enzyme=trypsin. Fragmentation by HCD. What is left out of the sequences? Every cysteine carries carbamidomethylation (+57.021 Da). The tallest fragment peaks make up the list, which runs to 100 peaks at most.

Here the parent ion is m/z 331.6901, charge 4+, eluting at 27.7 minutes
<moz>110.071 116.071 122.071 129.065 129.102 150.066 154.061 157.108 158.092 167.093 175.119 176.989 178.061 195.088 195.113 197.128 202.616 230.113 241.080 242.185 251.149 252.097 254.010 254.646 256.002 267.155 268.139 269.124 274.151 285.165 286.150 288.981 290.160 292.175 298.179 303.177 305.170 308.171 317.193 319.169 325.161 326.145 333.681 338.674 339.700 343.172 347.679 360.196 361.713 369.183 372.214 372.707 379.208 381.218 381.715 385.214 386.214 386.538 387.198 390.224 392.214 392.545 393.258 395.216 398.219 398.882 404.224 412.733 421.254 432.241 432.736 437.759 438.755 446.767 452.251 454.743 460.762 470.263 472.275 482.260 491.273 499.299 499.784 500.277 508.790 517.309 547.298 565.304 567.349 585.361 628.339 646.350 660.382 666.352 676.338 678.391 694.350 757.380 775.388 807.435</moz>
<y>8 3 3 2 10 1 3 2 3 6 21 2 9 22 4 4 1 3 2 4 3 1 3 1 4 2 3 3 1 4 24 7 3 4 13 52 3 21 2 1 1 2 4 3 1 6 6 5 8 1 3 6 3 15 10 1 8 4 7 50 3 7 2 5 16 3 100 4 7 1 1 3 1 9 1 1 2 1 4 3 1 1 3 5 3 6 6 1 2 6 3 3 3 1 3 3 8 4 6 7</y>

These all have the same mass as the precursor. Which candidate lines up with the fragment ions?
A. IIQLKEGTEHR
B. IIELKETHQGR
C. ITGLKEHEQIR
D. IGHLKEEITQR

Which one? D, IGHLKEEITQR.

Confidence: almost certain, 99%
Annotated peaks: 110.07 imm(H); 157.11 y1-H2O; 158.09 y1-NH3; 167.09 internal GH-CO; 175.12 y1; 195.09 internal GH; 202.62 y3 2+; 230.11 internal TQ; 242.19 internal LK; 251.15 internal HL; 285.17 y2-H2O; 286.15 y2-NH3; 290.16 b3-H2O; 303.18 y2; 308.17 b3; 339.70 b6 2+; 385.21 y9 3+; 386.21 y3-H2O; 387.20 y3-NH3; 393.26 a4; 395.22 b7-H2O 2+; 404.22 y3; 421.25 b4; 452.25 y7 2+; 460.76 b8 2+; 499.30 y4-H2O; 499.78 y8-H2O 2+; 500.28 y4-NH3; 508.79 y8 2+; 517.31 y4; 628.34 y5-H2O; 646.35 y5; 660.38 b6-H2O; 678.39 b6; 757.38 y6-H2O; 775.39 y6; 807.44 b7